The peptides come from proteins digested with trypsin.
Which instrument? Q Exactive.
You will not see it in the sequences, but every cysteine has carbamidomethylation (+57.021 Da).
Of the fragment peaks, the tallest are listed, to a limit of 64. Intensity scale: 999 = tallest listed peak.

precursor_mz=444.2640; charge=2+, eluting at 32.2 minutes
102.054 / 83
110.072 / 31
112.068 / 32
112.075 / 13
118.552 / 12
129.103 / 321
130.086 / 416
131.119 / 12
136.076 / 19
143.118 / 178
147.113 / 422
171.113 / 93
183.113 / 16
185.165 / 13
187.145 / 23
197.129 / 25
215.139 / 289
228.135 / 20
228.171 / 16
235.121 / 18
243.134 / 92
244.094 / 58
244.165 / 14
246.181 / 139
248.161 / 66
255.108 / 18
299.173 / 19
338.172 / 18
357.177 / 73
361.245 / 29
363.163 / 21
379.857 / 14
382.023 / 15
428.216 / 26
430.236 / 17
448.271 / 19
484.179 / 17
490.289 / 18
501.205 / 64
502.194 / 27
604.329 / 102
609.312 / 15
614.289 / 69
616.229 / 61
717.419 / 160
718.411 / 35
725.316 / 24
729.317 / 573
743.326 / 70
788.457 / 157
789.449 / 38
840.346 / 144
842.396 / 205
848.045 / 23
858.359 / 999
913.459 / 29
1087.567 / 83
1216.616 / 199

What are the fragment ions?
y1 147.113
y2 248.161
y3 361.245
y4 490.289
y5 604.329
y6 717.419
y7 788.457
b2 171.113
y1-18 129.103
y1-17 130.086
a2 143.118
internal ALN 299.173
internal LNE 357.177
internal ALNE 428.216
imm. E 102.054

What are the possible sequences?
VALNELTK
Certainty: 99%
Alternatives: none close

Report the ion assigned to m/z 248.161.
The identity of the m/z 248.161 peak is y2: the last 2 residues (TK), charge 1+.

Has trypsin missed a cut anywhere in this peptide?
Zero missed sites.